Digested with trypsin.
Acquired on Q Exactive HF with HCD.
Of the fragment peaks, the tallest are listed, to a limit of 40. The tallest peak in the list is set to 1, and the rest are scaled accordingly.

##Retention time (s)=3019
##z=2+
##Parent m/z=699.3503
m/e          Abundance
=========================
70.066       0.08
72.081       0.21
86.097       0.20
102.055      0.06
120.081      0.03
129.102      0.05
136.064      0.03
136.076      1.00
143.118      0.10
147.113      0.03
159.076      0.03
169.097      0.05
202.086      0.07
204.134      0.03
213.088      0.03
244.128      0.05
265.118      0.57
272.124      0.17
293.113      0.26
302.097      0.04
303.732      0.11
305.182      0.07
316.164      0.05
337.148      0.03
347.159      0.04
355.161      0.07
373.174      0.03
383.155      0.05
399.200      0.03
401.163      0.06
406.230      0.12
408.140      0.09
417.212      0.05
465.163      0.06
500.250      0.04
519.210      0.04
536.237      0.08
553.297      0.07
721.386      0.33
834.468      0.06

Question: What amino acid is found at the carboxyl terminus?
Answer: K, lysine.

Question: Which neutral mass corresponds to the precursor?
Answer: It is 1396.686 Da, since (m/z − 1.00728) × 2 gives that value.

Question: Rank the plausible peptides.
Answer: YEDGVIPAFTTGK (secure, 99%)

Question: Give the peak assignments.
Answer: immonium P at 70.066; immonium V at 72.081; immonium L/I at 86.097; immonium E at 102.055; immonium F at 120.081; y1-H2O at 129.102; immonium Y at 136.076; y1 at 147.113; int. TG at 159.076; int. PA at 169.097; y2 at 204.134; a2 at 265.118; int. DGV at 272.124; b2 at 293.113; int. EDG at 302.097; y3 at 305.182; int. PAF at 316.164; int. EDGV at 401.163; y4 at 406.230; b3 at 408.140; int. PAFT at 417.212; b4 at 465.163; y5 at 553.297; y7 at 721.386; y8 at 834.468

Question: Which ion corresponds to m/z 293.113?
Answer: m/z 293.113 = b2; the first 2 residues (YE), charge 1+.

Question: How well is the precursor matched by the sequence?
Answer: Theoretical m/z = 699.3510, thus error = -1.0 ppm.

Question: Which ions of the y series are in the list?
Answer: y1, y2, y3, y4, y5, y7 and y8.

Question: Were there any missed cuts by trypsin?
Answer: No.